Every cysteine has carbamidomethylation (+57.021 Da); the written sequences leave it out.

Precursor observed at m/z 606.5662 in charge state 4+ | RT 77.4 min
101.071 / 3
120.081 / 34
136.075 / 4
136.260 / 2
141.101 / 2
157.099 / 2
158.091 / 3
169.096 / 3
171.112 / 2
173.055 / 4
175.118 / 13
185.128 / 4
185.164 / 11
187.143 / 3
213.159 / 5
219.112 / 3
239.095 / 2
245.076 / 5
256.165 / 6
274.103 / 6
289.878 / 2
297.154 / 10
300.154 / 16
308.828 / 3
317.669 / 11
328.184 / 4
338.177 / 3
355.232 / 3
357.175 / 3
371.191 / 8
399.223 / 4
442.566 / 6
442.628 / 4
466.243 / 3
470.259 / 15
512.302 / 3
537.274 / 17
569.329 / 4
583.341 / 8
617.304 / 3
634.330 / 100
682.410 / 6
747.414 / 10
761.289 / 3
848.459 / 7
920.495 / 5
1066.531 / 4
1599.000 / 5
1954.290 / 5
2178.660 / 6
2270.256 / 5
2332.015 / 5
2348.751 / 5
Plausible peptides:
- VLDALAVVTGDESSFATLPAQYR [secure]
PTMs: none
Precursor mass error: -1.0 ppm
Explained intensity: 79%
Bonds covered: 13 of 22
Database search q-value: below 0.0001
From protein: DUF4398 domain-containing protein (HMPREF9195_01441, A0AA87NM54)
Protein positions: 135-157
Order taken from the database: V1-L2, V8-A16
Fragment matches: y1 = 175.118, y2 = 338.177, y3 = 466.243, y4 = 537.274, y5 = 634.330, y5²⁺ = 317.669, y6 = 747.414, y7 = 848.459, b2 = 213.159, b3 = 328.184, b4 = 399.223, b5 = 512.302, b6 = 583.341, b7 = 682.410, y1-NH3 = 158.091, y5-NH3 = 617.304, a2 = 185.164, internal PA-CO = 141.101, internal PA = 169.096, internal AV = 171.112, internal GD = 173.055, internal AL = 185.128, internal FA = 219.112, internal DE = 245.076, internal ALA = 256.165, internal TGD = 274.103, internal PAQ = 297.154, internal LDA = 300.154, internal ALAV = 355.232, internal DALA = 371.191, imm Q = 101.071, imm F = 120.081, imm Y = 136.075

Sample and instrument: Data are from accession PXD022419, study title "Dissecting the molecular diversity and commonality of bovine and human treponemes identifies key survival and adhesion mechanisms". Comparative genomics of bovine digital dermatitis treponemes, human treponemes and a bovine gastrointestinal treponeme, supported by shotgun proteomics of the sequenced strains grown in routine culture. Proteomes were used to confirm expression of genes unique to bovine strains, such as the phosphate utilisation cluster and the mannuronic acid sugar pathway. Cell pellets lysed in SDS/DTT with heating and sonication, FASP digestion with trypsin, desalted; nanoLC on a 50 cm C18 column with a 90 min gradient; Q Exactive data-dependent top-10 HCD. The sample: material: cell pellet. Cleavage enzyme: trypsin. The mass spectrometer used for acquisition was Q Exactive.